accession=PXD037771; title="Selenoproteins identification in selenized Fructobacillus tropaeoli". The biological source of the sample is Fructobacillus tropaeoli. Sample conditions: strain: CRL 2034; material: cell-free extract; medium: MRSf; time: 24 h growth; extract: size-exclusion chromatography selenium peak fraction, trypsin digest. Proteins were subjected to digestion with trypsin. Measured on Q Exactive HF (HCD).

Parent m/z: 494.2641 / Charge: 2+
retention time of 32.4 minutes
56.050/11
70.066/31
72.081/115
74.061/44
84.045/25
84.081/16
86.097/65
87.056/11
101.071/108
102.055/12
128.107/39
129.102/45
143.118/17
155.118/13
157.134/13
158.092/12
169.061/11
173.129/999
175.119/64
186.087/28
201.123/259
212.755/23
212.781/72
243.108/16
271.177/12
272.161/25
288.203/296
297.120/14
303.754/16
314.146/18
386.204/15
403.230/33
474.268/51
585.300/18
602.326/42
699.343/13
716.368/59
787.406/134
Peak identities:
175.12 y1
288.20 y2
403.23 y3
474.27 y4
602.33 y5
716.37 y6
787.41 y7
201.12 b2
272.16 b3
386.20 b4
585.30 b6
158.09 y1-NH3
271.18 y2-NH3
699.34 y6-NH3
74.06 a1
173.13 a2
186.09 internal AN
243.11 internal NQ
314.15 internal ANQ
72.08 V immonium
84.05 Q-NH3 immonium
86.10 L/I immonium
87.06 N immonium
101.07 Q immonium
Assignment: TVANQADLR - 99%
Precursor mass error: -0.9 ppm
Cleavages seen: 7 of 8